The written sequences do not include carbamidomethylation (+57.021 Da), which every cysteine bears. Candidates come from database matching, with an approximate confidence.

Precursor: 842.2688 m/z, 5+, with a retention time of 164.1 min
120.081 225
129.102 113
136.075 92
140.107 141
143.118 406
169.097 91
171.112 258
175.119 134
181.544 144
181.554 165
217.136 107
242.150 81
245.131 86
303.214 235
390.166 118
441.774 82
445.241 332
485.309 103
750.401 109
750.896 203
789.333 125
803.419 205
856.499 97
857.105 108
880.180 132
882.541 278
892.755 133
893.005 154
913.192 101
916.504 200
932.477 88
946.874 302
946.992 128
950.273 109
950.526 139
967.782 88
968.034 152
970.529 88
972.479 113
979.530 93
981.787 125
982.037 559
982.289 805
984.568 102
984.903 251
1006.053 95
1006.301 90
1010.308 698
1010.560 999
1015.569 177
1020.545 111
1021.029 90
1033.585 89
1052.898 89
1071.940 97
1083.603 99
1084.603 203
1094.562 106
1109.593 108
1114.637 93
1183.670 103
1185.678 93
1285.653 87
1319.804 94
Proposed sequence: AVLGANDPEKNFLTTAIRPHGIFGPRDPQLVPILIEAAR
Certainty: 0.60
Competing matches: -
Fragment assignments: imm. F 120.08 | a2 143.12 | b2 171.11 | y1 175.12 | y8²⁺ 441.77 | y8 882.54 | y25³⁺ 913.19 | y26³⁺ 946.87 | y27³⁺ 984.57 | y27³⁺ isotope 984.90 | y28³⁺ 1033.59 | y12 1319.80

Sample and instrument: Species listed for the study: Escherichia coli and Homo sapiens. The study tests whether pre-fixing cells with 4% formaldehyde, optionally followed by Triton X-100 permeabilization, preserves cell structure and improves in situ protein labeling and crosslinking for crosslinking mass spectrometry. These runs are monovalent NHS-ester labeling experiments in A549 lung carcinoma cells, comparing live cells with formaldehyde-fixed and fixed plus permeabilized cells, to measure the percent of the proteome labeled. Proteins were subjected to digestion with trypsin. The fragmentation method was HCD, and the measurements were made on Orbitrap Eclipse.